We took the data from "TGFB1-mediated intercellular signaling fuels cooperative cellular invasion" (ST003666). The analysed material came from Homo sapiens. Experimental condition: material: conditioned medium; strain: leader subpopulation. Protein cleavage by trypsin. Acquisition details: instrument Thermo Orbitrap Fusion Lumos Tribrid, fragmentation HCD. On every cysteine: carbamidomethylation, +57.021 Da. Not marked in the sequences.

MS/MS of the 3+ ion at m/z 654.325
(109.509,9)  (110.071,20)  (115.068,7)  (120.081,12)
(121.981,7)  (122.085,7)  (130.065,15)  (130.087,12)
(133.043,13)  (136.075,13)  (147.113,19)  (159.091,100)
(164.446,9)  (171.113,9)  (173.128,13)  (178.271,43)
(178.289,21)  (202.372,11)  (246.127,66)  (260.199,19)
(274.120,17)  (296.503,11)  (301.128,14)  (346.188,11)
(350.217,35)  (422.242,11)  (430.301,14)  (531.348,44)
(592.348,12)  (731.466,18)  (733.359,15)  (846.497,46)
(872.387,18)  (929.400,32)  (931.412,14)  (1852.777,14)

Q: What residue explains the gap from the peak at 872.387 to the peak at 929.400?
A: They sit 57.013 apart, and that matches glycine (G) (residue mass 57.021).

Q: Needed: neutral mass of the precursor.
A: Computed: 1959.953 Da. Method: (m/z − 1.00728) × 3.

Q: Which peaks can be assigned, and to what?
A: y1 +K 147.113 | y2 +L 260.199 | y4 +GL 430.301 | y5 +T 531.348 | y7 +SL 731.466 | y8 +D 846.497 | b3 +IVH 350.217 | b7 872.387 | b8 +G 929.400 | y1-NH3 130.087 | int GL 171.113 | int HY 301.128 | imm H 110.071 | imm Y 136.075 | imm W 159.091

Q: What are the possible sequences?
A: IVHYEDDGWDSLTGLLK (prob. 99%)